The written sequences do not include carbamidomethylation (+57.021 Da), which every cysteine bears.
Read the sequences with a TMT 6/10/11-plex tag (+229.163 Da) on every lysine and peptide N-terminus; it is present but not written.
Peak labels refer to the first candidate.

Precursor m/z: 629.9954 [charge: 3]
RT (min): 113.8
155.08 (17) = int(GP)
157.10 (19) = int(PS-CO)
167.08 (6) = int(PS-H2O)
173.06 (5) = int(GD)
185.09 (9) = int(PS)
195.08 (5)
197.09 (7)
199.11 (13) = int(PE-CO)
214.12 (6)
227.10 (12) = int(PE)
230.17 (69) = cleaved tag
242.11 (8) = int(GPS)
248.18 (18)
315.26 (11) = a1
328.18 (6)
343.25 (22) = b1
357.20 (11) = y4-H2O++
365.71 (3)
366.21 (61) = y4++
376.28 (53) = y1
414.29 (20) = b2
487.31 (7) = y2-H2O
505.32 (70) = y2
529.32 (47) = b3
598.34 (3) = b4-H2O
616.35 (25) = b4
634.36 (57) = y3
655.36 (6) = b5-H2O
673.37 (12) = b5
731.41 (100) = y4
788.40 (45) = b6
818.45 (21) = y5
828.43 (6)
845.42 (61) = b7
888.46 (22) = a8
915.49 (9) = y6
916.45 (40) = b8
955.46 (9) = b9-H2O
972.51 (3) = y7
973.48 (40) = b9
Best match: LADSGDGAGPSPEEK
Assignment confidence: very high
PTMs: only the fixed ones
Elemental formula: C74[13C]8H132N18[15N]2O30
Precursor mass error: +0.9 ppm
Intensity explained: 95%
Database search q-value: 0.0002
Protein: G-patch domain and KOW motifs-containing protein (GPKOW, Q92917)
Protein positions: 32-46
Precursor neutral mass: 1886.964 Da
Order not shown by the fragments: none

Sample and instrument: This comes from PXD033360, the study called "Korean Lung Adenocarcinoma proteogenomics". Species: Homo sapiens. The sample: material: lung tissue; clinical group: never-smoker lung adenocarcinoma without EGFR or ALK alteration; extract: tryptic peptides, high-pH reversed-phase fraction, global proteome; fraction: 16. Digestion was done with trypsin. Tandem mass spectra were obtained on Q Exactive by means of HCD fragmentation.